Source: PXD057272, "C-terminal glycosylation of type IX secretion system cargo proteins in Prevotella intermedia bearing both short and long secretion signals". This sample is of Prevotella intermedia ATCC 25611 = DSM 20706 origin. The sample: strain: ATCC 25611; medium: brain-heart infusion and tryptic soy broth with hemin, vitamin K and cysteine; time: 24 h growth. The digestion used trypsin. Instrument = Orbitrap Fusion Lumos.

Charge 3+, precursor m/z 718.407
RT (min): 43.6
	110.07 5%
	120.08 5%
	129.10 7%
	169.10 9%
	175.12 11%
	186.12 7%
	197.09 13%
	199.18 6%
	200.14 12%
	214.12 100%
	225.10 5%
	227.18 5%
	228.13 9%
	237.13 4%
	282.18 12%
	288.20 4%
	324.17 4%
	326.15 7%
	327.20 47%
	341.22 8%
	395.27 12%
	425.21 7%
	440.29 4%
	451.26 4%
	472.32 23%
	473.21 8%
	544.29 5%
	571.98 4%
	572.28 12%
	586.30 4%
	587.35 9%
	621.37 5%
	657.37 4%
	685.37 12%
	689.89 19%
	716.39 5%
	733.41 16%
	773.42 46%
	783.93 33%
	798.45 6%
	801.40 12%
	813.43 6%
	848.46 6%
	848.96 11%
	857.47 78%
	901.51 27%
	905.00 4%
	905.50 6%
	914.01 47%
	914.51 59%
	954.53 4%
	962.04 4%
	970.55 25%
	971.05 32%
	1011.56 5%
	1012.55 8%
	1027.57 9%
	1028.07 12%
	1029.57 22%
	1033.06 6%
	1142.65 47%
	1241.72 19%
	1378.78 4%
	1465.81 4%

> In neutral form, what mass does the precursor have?
In daltons, 2152.199, from (m/z − 1.00728) × 3.

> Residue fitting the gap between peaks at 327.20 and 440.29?
The gap equals 113.09 and corresponds to leucine or isoleucine (L/I), which has a residue mass of 113.08.

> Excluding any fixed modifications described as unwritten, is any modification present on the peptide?
No.

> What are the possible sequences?
VNLLFTSHVLQKGEDAILR
Match confidence: secure, 99%

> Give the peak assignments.
imm. H 110.07; imm. F 120.08; y1 175.12; a2 186.12; b2-NH3 197.09; LL-CO internal 199.18; NL-CO internal 200.14; b2 214.12; SH internal 225.10; LL internal 227.18; NL internal 228.13; HV internal 237.13; y2 288.20; SHV internal 324.17; TSH internal 326.15; b3 327.20; NLL internal 341.22; TSHV internal 425.21; b4 440.29; y8++ 451.26; y4 472.32; FTSH internal 473.21; b5 587.35; y11++ 621.37; y12++ 689.89; y6 716.39; y13++ 733.41; y7 773.42; b14++ 783.93; y15-H2O++ 848.46; y15-NH3++ 848.96; y15++ 857.47; y8 901.51; y16-H2O++ 905.00; y16-NH3++ 905.50; y16++ 914.01; y16++ iso1 914.51; y17-NH3++ 962.04; y17++ 970.55; y17++ iso1 971.05; b9 1011.56; y9-NH3 1012.55; y18++ 1027.57; y18++ iso1 1028.07; y9 1029.57; y10 1142.65; y11 1241.72; y12 1378.78; y13 1465.81